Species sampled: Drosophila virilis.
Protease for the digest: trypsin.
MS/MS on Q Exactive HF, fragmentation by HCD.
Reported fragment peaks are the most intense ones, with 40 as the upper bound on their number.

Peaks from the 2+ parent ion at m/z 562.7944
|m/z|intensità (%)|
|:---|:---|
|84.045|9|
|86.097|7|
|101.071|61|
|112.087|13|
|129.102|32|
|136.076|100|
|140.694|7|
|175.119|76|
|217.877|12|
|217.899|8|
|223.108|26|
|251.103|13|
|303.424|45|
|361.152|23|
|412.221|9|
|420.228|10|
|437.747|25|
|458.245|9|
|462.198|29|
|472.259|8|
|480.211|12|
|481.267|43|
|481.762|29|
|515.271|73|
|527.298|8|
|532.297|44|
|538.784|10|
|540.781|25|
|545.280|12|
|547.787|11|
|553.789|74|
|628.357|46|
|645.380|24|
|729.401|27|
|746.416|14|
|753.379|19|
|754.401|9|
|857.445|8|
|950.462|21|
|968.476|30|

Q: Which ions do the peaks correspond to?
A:
* 175.119 = y1 +R
* 532.297 = y5
* 645.380 = y6 +I
* 746.416 = y7 +T
* 437.747 = y8 2+ +Q
* 481.267 = y9 2+ +S
* 251.103 = b2 +YS
* 480.211 = b4 +QT
* 950.462 = b9
* 458.245 = y4-NH3
* 515.271 = y5-NH3
* 628.357 = y6-NH3
* 729.401 = y7-NH3
* 857.445 = y8-NH3
* 472.259 = y9-H2O 2+
* 361.152 = b3-H2O
* 462.198 = b4-H2O
* 223.108 = a2
* 553.789 = parent-H2O 2+
* 84.045 = imm Q-NH3
* 86.097 = imm L/I
* 101.071 = imm Q
* 112.087 = imm R-NH3
* 136.076 = imm Y

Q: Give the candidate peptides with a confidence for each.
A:
#1 YSQTIGGSRR: 0.99

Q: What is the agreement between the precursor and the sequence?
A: Error +0.7 ppm vs. calculated m/z 562.7940.

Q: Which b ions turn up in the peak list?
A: b2, b4 and b9.